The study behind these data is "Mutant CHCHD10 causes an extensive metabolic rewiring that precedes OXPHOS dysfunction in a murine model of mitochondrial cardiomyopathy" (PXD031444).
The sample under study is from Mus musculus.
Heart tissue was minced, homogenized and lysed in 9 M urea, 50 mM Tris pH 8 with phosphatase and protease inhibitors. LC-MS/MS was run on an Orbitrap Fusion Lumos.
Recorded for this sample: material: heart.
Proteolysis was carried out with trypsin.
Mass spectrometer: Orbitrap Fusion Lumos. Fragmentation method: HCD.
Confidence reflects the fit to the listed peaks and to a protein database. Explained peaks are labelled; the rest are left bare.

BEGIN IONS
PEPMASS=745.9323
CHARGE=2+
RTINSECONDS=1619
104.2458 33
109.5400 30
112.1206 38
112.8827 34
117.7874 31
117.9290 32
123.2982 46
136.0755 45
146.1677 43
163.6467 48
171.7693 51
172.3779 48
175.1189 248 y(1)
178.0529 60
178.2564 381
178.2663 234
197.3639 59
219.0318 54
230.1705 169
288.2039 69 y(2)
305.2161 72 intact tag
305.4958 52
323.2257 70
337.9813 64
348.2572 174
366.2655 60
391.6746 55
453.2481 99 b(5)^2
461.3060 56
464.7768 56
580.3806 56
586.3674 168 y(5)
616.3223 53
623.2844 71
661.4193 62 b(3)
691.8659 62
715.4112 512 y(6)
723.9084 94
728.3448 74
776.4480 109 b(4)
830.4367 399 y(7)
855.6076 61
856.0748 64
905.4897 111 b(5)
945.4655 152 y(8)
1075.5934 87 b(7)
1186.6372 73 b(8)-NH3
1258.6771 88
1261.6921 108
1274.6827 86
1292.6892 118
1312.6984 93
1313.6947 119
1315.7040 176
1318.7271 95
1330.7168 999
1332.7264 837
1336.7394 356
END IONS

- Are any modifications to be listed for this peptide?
  Yes, this peptide has a TMTpro tag on K2.

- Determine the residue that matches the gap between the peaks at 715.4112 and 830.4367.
  The gap is 115.0255, which matches aspartate (D), residue mass 115.0269.

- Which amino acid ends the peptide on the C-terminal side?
  Arginine (R).

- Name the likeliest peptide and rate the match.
  LK(+304.21)DDEVAQLR
Estimated confidence: 0.99
Runners-up: nothing close

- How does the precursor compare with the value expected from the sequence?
  The error is +5.1 ppm, given a calculated m/z of 745.9285.